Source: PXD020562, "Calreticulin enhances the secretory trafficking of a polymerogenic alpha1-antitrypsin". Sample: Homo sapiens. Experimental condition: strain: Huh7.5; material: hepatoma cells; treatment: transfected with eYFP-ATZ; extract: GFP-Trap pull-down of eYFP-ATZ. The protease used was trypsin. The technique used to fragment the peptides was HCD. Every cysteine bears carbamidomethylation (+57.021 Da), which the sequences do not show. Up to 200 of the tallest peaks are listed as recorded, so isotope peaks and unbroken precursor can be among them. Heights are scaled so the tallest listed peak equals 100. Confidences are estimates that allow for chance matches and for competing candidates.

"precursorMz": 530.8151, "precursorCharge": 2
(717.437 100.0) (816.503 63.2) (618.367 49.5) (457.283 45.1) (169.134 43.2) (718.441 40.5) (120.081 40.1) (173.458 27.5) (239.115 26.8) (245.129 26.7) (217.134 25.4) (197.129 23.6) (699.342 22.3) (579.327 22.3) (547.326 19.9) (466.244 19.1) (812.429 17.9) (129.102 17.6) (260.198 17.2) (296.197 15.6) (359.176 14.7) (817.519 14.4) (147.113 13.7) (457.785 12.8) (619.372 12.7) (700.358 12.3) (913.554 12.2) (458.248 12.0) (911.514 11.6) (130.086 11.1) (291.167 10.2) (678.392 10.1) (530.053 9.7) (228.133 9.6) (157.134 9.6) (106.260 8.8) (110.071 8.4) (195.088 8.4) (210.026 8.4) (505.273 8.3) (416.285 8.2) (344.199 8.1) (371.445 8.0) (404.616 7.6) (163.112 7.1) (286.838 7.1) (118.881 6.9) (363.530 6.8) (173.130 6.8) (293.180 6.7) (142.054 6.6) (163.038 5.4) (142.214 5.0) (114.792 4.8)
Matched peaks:
120.08: immonium F
129.10: y1-H2O
130.09: y1-NH3
147.11: y1
169.13: int. PV-CO
197.13: int. PV
217.13: a2
245.13: b2
260.20: y2
296.20: int. PVV
344.20: b3
359.18: int. VAMG
416.29: y4
457.28: y9++
457.79: y9++ isotope
547.33: y5
618.37: y6
619.37: y6 isotope
717.44: y7
718.44: y7 isotope
816.50: y8
913.55: y9
Likeliest peptide: FPVVAMGVLK (99%)
Mass error: +0.5 ppm